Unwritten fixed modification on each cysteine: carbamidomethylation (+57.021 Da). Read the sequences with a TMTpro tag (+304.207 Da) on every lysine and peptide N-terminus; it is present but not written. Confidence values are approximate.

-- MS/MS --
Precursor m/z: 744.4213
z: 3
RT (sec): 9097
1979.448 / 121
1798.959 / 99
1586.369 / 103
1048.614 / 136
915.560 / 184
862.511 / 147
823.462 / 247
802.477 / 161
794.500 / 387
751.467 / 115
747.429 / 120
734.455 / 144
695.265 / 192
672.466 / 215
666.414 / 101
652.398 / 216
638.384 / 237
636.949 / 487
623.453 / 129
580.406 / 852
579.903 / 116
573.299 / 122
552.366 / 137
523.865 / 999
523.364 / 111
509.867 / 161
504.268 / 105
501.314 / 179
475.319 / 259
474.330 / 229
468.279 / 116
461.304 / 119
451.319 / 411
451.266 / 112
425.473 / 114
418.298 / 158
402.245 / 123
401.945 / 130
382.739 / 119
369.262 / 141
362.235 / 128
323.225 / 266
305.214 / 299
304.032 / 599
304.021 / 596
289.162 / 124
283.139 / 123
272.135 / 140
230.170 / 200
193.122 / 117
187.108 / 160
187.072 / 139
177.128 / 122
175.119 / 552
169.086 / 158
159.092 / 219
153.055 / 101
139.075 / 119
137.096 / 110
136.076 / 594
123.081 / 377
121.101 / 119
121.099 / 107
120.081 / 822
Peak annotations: 175.119: y1, 451.266: y3, 734.455: y6, 862.511: y7, 1048.614: y9, 362.235: b1, 475.319: b2, 638.384: b3, 823.462: b5, 120.081: imm F, 136.076: imm Y, 305.214: cleaved tag
Best hit: GLYQGFNVSVQGIIIYR, probability 99%
Modifications: only the fixed ones | Calculated monoisotopic mass: 2230.2435 Da | Mass error: -0.6 ppm | Cleavages seen: 9 of 16 | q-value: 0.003 | Protein match: ADP/ATP translocase 2 (Slc25a5, Q09073) | Location: 172-188 | Protein's organism: Rattus norvegicus | Observed mass: 2230.242 Da | Residues the ladder does not order: Q4-G5, F6-V8, S9-V10, G12-I14, I15-Y16

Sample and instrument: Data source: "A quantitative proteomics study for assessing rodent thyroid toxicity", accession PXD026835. organism=Rattus norvegicus. Tissue lysed in RIPA buffer with inhibitors; SP3 digestion with trypsin; TMTpro 16-plex labelling; two fractions; nano-LC (UltiMate 3000, NanoMate ESI) on Q Exactive HF, top-15 data-dependent acquisition. Recorded for this sample: strain: Wistar (RjHan:WI), male; material: liver; fraction: 2. For digestion, trypsin was used. Mass spectrometer Q Exactive HF, fragmentation HCD.